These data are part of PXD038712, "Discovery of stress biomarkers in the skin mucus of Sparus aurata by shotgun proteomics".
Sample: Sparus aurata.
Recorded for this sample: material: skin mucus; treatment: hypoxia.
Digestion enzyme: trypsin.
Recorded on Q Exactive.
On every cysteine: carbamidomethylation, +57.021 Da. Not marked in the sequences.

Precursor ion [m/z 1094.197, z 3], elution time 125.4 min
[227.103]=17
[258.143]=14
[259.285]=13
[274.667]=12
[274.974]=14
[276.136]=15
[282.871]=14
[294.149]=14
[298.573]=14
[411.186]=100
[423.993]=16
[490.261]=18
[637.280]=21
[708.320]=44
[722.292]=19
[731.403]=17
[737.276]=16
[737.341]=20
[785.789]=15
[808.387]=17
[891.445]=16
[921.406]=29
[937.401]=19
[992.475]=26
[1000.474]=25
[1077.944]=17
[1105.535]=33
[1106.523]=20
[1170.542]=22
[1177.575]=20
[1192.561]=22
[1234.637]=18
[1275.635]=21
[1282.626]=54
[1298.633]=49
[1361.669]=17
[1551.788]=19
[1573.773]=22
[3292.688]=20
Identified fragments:
y2-NH3+: 258.143
internal-PPTD: 411.186
y4+: 490.261
internal-PPTDPE: 637.280
b7+: 731.403
b8+: 891.445
y8+: 921.406
y10+: 1105.535
y12+: 1275.635
b11+: 1298.633
Possible peptides:
- KYTAPAVCFM(ox)IPPTDPEAVAIADNMASQQK 40%
- KYTAPAVCFMIPPTDPEAVAIADNM(ox)ASQQK 20%
Measured neutral mass: 3279.569 Da